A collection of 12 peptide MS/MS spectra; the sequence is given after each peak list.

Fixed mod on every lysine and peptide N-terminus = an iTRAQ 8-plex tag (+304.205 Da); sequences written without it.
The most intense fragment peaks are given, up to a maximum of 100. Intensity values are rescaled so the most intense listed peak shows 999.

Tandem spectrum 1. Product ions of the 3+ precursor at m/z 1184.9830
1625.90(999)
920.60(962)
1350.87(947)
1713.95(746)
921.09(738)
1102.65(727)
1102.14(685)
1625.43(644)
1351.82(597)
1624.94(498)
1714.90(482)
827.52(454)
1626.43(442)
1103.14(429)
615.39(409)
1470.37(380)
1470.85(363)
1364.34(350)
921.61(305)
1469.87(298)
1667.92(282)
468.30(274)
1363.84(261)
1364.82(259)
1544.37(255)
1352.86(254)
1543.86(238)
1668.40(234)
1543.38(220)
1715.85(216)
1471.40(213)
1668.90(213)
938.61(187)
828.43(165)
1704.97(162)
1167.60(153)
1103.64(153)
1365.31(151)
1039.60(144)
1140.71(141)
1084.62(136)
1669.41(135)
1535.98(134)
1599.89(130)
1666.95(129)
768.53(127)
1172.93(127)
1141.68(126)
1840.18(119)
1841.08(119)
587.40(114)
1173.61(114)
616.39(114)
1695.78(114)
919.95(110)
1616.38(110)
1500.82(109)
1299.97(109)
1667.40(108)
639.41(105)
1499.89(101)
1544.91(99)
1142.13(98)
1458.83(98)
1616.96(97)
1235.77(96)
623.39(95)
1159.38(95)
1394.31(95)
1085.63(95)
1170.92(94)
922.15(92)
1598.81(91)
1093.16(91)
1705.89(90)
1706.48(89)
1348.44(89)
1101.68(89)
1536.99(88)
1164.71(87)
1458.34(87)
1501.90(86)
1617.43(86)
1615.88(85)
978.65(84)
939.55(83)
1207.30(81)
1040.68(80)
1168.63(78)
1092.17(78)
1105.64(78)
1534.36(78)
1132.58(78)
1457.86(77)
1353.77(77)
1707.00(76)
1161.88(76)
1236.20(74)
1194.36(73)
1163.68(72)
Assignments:
b1 468.30
a2 587.40
b2 615.39
b2 M+1 616.39
y3 639.41
y4 768.53
b4 827.52
b4 M+1 828.43
y12^2 920.60
y6 938.61
y6 M+1 939.55
y7 1039.60
y7 M+1 1040.68
b7 1084.62
b7 M+1 1085.63
b14-18^2 1093.16
b14^2 1102.14
y8 1140.71
y8 M+1 1141.68
b16^2 1207.30
y10 1350.87
y10 M+1 1351.82
y20^2 1363.84
b21^2 1457.86
y22^2 1469.87
y23-18^2 1534.36
b11 1598.81
b12 1713.95
b12 M+1 1714.90
y12 1840.18
y12 M+1 1841.08
Top hit: YFPDGTVTWQVDGKPLTTGIETSK (99%)
Formula: C141[13C]21H254N37[15N]3O48; Calculated mass: 3551.9280 Da; Cleavages seen: 12 of 23

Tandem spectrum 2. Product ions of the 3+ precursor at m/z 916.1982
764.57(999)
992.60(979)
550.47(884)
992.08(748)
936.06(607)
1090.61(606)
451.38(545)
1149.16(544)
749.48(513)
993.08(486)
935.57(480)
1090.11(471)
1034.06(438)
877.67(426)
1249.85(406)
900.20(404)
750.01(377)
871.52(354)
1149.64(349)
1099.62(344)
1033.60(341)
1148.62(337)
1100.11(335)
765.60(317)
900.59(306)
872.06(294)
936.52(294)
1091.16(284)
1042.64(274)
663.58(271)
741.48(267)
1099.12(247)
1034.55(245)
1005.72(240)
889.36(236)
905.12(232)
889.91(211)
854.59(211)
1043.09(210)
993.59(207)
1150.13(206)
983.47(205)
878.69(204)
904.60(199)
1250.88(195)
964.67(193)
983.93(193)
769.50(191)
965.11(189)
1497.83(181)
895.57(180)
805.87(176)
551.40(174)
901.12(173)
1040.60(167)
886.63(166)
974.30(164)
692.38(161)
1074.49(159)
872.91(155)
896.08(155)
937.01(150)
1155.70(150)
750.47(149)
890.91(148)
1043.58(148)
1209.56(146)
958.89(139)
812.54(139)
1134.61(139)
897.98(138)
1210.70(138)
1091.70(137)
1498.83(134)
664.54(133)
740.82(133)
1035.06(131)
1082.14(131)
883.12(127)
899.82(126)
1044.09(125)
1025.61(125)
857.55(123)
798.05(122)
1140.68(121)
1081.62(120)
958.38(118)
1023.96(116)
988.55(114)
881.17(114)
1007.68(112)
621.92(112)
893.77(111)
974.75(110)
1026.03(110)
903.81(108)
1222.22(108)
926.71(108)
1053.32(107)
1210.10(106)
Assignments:
y1 451.38
y2 550.47
y2 M+1 551.40
y3 663.58
y3 M+1 664.54
b9^2 692.38
b4 741.48
b10^2 749.48
y4 764.57
y4 M+1 765.60
b11^2 798.05
b5 854.59
b12^2 871.52
y5 877.67
y5 M+1 878.69
b13-18^2 926.71
b13^2 935.57
b14^2 992.08
y6 1005.72
b15-18^2 1033.60
b6 1040.60
b15^2 1042.64
b16-18^2 1090.11
b16^2 1099.12
b17^2 1148.62
b7 1155.70
y8 1249.85
y8 M+1 1250.88
b10 1497.83
b10 M+1 1498.83
Top hit: VISHIWDNNNPFQITLVK (90%)
Formula: C113[13C]14H200N32[15N]2O33; Calculated mass: 2745.5427 Da; Cleavages seen: 13 of 17; Protein match: Phosphatidylinositol 4,5-bisphosphate 3-kinase catalytic subunit beta isoform (Pik3cb, Q8BTI9)

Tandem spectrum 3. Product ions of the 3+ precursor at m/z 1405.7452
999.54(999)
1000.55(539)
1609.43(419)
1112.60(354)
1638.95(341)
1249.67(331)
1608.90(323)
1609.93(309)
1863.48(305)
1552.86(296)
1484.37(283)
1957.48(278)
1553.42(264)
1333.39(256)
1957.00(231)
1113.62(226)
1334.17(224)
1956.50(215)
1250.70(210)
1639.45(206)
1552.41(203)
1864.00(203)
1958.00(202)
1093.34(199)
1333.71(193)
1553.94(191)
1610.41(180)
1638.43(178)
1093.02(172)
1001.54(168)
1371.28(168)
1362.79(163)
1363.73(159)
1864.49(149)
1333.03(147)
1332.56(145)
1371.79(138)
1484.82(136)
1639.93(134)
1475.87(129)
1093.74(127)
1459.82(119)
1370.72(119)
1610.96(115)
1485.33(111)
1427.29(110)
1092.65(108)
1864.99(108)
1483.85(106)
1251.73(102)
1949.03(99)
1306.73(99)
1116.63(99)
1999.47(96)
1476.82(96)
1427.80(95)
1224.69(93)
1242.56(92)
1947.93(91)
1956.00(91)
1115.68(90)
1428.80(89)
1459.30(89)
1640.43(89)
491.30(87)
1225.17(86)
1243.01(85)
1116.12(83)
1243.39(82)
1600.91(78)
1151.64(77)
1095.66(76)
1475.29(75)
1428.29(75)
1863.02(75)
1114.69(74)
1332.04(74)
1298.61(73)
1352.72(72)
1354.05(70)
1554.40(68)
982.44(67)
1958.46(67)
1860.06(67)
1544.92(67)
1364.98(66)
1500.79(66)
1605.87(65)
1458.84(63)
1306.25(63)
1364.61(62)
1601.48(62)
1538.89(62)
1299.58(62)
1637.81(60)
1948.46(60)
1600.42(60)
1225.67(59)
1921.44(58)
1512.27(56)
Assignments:
b2 491.30
y8-17 982.44
y8 999.54
y8 M+1 1000.55
y9-17 1095.66
y9 1112.60
y9 M+1 1113.62
b11^2 1115.68
b13^2 1224.69
y25^3 1242.56
y10 1249.67
y10 M+1 1250.70
b6 1298.61
b6 M+1 1299.58
b14^2 1306.25
y11 1362.79
y11 M+1 1363.73
b15^2 1370.72
b16^2 1427.29
y12-17 1458.84
y21^2 1459.30
y12 1475.87
y12 M+1 1476.82
b17^2 1483.85
b18^2 1552.41
b19^2 1608.90
b8 1860.06
y25^2 1863.48
b25^2 1957.00
Top hit: ADNKFNKEQQNAFYEILHLPNLNEEQR (99%)
Formula: C166[13C]21H292N51[15N]3O56; Calculated mass: 4214.2277 Da; Cleavages seen: 12 of 26; Protein match: Immunoglobulin G-binding protein A (spa, P38507)

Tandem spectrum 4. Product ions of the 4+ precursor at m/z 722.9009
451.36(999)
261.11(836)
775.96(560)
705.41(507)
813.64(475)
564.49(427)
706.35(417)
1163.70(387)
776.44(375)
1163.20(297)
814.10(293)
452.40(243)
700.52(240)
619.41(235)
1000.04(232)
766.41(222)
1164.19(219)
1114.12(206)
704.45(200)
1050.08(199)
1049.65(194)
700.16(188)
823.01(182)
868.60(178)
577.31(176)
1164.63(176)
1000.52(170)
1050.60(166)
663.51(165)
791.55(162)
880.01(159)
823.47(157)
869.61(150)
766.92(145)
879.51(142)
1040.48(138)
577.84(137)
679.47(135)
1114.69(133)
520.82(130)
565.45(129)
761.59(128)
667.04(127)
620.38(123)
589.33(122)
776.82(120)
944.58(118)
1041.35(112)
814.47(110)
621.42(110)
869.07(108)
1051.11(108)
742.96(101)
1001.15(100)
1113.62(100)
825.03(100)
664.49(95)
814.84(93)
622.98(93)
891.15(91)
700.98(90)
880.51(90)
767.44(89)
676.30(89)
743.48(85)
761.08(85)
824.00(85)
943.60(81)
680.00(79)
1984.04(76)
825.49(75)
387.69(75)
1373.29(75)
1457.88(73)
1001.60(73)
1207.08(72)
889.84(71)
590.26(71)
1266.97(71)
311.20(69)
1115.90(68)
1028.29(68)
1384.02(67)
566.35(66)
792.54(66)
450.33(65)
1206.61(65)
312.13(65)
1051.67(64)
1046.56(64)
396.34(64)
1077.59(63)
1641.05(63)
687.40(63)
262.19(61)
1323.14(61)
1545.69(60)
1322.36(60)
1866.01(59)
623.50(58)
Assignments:
y4^2 396.34
y1 451.36
y1 M+1 452.40
y2 564.49
y2 M+1 565.45
y8^2 622.98
y3 663.51
y3 M+1 664.49
y9^2 679.47
y10^2 761.08
b10^2 766.41
y4 791.55
y4 M+1 792.54
b11-18^2 814.10
b11^2 823.01
y11^2 825.03
y12^2 868.60
b12^2 879.51
b13^2 943.60
b14^2 1000.04
b6 1040.48
b6 M+1 1041.35
b15^2 1049.65
b16^2 or y7-18 1113.62
y7-17 1114.69
b17^2 1163.20
Top hit: QM[Oxidation]SDEELSQYLLQLVQVLK (90%)
Formula: C114[13C]14H214N30[15N]2O40S; Calculated mass: 2887.5826 Da; Cleavages seen: 13 of 18; Protein match: Phosphatidylinositol 4,5-bisphosphate 3-kinase catalytic subunit beta isoform (Pik3cb, Q8BTI9)

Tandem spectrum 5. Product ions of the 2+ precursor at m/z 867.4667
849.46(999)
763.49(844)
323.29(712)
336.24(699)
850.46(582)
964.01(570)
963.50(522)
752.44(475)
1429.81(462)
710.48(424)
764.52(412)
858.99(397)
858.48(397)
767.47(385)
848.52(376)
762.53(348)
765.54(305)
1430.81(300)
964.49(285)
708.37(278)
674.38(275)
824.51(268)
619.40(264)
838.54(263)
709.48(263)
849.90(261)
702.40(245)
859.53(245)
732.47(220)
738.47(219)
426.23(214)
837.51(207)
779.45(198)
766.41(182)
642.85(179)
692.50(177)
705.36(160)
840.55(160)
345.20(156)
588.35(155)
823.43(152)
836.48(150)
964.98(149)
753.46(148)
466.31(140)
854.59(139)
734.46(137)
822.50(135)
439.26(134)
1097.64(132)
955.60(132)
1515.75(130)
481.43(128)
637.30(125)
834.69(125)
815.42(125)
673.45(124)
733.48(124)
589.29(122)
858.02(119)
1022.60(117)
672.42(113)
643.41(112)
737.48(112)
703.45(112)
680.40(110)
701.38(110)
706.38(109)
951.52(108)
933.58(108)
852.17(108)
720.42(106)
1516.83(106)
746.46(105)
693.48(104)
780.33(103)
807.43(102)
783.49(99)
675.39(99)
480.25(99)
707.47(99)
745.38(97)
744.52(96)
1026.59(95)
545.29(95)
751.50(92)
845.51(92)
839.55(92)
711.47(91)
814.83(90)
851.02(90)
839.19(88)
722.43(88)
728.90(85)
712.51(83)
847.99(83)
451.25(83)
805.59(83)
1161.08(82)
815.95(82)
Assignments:
y1 451.25
b3-18 619.40
b3 637.30
a4 680.40
b4 708.37
b5 779.45
b5 M+1 780.33
y4 783.49
y5-17 837.51
y5 854.59
p-18^2 858.48
b7 951.52
y6 955.60
b8 1022.60
y7 1026.59
y8 1097.64
Top hit: SNMAATAAFNK (90%)
Formula: C61[13C]14H124N20[15N]2O22S; Calculated mass: 1732.9392 Da; Cleavages seen: 7 of 10

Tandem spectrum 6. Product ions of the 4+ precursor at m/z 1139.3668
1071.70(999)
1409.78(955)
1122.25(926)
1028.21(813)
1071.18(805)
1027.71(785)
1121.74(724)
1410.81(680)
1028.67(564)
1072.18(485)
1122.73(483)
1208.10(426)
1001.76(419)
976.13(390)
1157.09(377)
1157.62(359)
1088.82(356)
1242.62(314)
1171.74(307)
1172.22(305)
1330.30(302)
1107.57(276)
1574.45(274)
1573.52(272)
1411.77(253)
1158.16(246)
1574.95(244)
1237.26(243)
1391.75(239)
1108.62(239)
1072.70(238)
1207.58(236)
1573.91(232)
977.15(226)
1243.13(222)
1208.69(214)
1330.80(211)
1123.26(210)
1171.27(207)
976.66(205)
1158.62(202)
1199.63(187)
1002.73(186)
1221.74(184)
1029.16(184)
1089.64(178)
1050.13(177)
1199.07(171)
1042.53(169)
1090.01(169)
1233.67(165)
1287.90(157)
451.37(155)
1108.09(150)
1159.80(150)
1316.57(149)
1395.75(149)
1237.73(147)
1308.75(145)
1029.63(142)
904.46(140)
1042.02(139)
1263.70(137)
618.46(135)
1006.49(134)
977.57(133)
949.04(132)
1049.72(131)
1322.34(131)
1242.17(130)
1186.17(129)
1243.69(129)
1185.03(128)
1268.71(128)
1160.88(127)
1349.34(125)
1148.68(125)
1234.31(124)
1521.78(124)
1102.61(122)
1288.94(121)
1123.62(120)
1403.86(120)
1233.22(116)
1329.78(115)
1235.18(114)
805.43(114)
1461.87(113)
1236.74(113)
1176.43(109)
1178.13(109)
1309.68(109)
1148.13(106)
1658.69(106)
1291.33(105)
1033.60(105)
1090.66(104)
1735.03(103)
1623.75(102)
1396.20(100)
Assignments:
y1 451.37
b3 618.46
y6 1001.76
y6 M+1 1002.73
y16^2 1027.71
y17^2 1071.18
y7 1088.82
b8 or b19^2 1107.57
y18^2 1121.74
b20^2 1157.09
y19^2 1171.27
b21^2 1207.58
b9 1221.74
y20^2 1236.74
y9 1287.90
y9 M+1 1288.94
b10 1308.75
b10 M+1 1309.68
y22^2 1329.78
b11-18 1391.75
b11 1409.78
b11 M+1 1410.81
y27^2 1573.52
Top hit: SLLSTGDENSTPGDAFGEMVTSPLTQLTLQASPLQIVK (90%)
Formula: C185[13C]14H329N49[15N]2O67S; Calculated mass: 4553.4036 Da; Cleavages seen: 14 of 37; Protein match: Myocardin-related transcription factor A (Mrtfa, Q8K4J6)

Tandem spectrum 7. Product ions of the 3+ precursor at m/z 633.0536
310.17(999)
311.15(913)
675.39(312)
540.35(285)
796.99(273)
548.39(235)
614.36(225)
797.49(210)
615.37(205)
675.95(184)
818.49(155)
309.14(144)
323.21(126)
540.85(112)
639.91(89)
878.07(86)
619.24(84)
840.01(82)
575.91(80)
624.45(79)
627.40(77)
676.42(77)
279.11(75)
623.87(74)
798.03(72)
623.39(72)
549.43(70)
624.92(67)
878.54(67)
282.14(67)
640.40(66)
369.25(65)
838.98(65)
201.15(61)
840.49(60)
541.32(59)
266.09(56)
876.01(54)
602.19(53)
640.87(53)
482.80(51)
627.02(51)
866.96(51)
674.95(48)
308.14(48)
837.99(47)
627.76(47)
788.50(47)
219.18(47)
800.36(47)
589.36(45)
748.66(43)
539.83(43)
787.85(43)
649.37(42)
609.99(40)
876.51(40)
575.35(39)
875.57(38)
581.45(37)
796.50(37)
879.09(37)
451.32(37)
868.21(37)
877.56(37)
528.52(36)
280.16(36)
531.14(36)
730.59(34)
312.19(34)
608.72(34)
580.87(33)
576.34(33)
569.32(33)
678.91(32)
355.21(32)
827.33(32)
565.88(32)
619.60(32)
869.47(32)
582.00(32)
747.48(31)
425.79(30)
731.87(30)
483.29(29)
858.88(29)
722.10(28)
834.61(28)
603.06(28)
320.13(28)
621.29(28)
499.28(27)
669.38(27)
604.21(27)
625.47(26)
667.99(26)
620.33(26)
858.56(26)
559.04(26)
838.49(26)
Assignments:
y3^2 310.17
y1 451.32
b4^2 540.35
y2 548.39
y2 M+1 549.43
b5^2 575.91
y3 619.24
b6^2 639.91
b7^2 675.39
y4 747.48
y5 818.49
Top hit: KLNDAQAPK (99%)
Formula: C63[13C]21H145N22[15N]3O23; Calculated mass: 1896.1561 Da; Cleavages seen: 5 of 8; Protein match: Immunoglobulin G-binding protein A (spa, P38507)

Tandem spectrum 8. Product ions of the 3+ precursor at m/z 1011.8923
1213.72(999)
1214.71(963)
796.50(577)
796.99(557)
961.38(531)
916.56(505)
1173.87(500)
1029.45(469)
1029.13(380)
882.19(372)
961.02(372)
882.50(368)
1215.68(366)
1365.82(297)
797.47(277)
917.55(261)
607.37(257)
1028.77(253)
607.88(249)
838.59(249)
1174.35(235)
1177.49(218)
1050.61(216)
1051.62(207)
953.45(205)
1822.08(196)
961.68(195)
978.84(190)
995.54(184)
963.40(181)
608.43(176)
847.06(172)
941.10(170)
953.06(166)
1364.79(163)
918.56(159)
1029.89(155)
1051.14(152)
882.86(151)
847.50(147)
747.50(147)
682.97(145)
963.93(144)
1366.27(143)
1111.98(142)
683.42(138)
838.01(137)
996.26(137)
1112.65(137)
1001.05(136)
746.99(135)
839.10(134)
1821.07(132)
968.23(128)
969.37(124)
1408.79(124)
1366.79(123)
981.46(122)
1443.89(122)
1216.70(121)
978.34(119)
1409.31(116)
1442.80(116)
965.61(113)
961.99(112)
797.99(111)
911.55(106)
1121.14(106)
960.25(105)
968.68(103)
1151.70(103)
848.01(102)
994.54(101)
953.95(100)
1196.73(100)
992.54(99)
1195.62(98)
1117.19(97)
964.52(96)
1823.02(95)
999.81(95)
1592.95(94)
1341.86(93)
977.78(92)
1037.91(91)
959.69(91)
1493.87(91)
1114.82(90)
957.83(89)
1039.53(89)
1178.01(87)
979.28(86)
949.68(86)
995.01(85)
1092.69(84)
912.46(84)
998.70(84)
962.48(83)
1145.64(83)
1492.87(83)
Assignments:
b11^2 746.99
b12^2 796.50
b13^2 847.06
y5 916.56
y5 M+1 917.55
b15^2 959.69
y15^2 992.54
b7 1050.61
y17^2 1092.69
y18^2 1121.14
y8 1213.72
y8 M+1 1214.71
y9 1341.86
b10 1364.79
y10 1442.80
y10 M+1 1443.89
b11 1492.87
b11 M+1 1493.87
b14 1821.07
Top hit: LLDFGSLSNLQVTQPTVGM[Oxidation]NFK (90%)
Formula: C122[13C]14H221N33[15N]2O40S; Calculated mass: 3032.6466 Da; Cleavages seen: 10 of 21; Protein match: Small ribosomal subunit protein eS17 (Rps17, P63276)

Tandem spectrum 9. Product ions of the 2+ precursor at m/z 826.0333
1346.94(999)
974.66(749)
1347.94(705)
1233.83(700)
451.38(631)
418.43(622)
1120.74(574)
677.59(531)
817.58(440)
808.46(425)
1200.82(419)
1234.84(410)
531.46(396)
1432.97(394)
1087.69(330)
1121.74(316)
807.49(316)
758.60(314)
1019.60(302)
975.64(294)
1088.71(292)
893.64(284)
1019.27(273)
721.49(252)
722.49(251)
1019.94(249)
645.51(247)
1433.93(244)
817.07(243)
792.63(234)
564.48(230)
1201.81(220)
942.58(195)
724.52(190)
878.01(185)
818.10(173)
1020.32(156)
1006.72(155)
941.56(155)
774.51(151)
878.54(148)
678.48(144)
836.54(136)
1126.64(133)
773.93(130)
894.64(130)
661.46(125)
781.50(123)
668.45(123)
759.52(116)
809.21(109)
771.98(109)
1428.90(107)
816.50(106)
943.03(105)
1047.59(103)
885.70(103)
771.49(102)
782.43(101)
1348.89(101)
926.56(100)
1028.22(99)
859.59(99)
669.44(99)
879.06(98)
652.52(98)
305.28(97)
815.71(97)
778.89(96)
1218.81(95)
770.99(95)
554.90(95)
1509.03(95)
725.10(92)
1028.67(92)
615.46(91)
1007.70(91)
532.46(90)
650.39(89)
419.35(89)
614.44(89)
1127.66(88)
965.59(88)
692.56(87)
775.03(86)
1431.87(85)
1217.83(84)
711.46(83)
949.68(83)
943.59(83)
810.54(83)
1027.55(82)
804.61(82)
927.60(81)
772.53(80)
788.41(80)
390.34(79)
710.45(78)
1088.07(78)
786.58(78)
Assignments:
a1 390.34
b1 418.43
b1 M+1 419.35
y1 451.38
b2 531.46
b2 M+1 532.46
y2 564.48
b3 645.51
y3 677.59
y3 M+1 678.48
b4 758.60
b4 M+1 759.52
y4 792.63
p-18^2 817.07
b5 859.59
y5 893.64
y5 M+1 894.64
b6 974.66
b6 M+1 975.64
y6 1006.72
y6 M+1 1007.70
b7 1087.69
y7 1120.74
y7 M+1 1121.74
b8 1200.82
b8 M+1 1201.81
y8 1233.83
y8 M+1 1234.84
Top hit: LINLTDILK (99%)
Formula: C62[13C]14H135N17[15N]2O20; Calculated mass: 1650.0541 Da; Cleavages seen: 8 of 8; Protein match: Phosphatidylinositol 4,5-bisphosphate 3-kinase catalytic subunit alpha isoform (Pik3ca, P42337)

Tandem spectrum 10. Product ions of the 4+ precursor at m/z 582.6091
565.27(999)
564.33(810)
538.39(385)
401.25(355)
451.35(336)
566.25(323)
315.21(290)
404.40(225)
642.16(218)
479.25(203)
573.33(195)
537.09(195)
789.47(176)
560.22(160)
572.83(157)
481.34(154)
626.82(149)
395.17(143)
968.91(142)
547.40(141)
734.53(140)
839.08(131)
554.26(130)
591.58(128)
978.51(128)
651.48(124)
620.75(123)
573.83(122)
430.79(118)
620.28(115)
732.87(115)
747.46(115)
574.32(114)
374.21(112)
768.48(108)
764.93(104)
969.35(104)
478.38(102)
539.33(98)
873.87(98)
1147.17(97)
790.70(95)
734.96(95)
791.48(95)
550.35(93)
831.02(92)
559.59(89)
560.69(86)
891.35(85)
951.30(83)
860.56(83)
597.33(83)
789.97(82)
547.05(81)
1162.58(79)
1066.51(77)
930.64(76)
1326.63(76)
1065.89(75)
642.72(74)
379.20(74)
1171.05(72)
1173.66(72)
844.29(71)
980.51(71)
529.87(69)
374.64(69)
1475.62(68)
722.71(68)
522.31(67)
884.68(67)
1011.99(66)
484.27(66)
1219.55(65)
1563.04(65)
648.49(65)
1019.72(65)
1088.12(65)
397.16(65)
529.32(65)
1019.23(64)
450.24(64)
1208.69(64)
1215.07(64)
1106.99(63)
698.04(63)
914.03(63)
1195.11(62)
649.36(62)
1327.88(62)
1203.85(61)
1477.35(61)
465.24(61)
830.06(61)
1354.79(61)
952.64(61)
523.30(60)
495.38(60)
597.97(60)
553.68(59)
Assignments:
b1 404.40
y1 451.35
y2 538.39
y2 M+1 539.33
y8^2 or a3 620.28
b3 648.49
y3 651.48
b10^2 732.87
y10^2 734.53
b4 747.46
b11^2 789.47
b12-18^2 830.06
b12^2 839.08
b5 860.56
y13^2 914.03
Top hit: VPFVLTQDFLIVISK (90%)
Formula: C98[13C]14H183N23[15N]2O27; Calculated mass: 2326.4126 Da; Cleavages seen: 10 of 14; Protein match: Phosphatidylinositol 4,5-bisphosphate 3-kinase catalytic subunit alpha isoform (Pik3ca, P42337)

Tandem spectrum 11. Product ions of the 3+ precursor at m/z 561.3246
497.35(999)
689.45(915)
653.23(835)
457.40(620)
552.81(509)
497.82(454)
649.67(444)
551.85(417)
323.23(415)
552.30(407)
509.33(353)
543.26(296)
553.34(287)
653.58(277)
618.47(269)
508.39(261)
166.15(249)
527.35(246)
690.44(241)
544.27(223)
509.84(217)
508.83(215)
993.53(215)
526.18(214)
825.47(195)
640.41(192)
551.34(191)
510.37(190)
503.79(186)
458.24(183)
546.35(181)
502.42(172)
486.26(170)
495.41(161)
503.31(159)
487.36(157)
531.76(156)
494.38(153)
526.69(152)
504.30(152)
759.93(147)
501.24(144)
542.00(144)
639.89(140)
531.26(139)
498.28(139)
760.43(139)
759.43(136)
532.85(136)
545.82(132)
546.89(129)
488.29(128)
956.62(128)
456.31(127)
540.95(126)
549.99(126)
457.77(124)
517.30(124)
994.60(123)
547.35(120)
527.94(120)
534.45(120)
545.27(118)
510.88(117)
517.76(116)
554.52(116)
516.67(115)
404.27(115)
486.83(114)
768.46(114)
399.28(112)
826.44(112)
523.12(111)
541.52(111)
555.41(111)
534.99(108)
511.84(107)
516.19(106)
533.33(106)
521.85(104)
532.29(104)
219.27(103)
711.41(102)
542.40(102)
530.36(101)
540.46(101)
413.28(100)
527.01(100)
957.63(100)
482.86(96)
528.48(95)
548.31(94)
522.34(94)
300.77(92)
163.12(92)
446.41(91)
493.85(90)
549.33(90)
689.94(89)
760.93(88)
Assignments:
y3 399.28
b1 404.27
y8^2 413.28
b7^2 457.77
y10^2 497.35
y4-18 509.33
b9^2 521.85
y4 527.35
b3 618.47
y13^2 639.89
y5 640.41
b4 689.45
y6 711.41
y7 768.46
y8 825.47
y8 M+1 826.44
y10 993.53
y10 M+1 994.60
Top hit: VTLAPAGGALQHSR (99%)
Formula: C66[13C]7H124N23[15N]O21; Calculated mass: 1680.9578 Da; Cleavages seen: 9 of 13; Protein match: Insulin receptor substrate 2 (Irs2, P81122)

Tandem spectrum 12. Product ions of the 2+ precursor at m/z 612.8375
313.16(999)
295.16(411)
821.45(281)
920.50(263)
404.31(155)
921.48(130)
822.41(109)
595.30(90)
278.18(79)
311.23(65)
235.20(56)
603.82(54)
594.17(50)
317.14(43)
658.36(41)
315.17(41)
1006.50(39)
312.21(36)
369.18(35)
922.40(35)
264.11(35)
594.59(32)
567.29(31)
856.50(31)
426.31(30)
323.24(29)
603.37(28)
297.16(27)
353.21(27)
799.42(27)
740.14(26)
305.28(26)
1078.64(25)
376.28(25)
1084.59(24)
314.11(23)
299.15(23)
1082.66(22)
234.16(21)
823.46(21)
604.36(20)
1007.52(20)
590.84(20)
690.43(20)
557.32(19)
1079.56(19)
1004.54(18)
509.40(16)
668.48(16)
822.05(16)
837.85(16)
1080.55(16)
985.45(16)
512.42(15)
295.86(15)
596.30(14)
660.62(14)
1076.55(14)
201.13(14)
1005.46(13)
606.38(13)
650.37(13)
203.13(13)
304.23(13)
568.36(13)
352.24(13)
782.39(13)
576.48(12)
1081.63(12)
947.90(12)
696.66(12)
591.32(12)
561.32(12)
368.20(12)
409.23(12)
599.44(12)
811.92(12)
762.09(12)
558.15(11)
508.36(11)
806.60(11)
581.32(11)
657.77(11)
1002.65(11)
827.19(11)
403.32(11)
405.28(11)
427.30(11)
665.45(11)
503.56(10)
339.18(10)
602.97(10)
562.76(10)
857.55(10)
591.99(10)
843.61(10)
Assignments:
y3 369.18
a1 376.28
b1 404.31
b1 M+1 405.28
y4 426.31
y4 M+1 427.30
b2 567.29
b2 M+1 568.36
p-18^2 603.82
y6 658.36
b4 799.42
y7 821.45
b5 856.50
b5 M+1 857.55
Top hit: VYTMGPPR (90%)
Formula: C48[13C]7H89N14[15N]O14S; Calculated mass: 1223.6639 Da; Cleavages seen: 4 of 7

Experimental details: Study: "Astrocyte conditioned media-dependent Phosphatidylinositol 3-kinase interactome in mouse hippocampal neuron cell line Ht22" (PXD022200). The sample derives from Mus musculus. Enzyme: trypsin. The instrument was Orbitrap Fusion, and the fragmentation method was CID. Fragment tolerance: 0.5 m/z.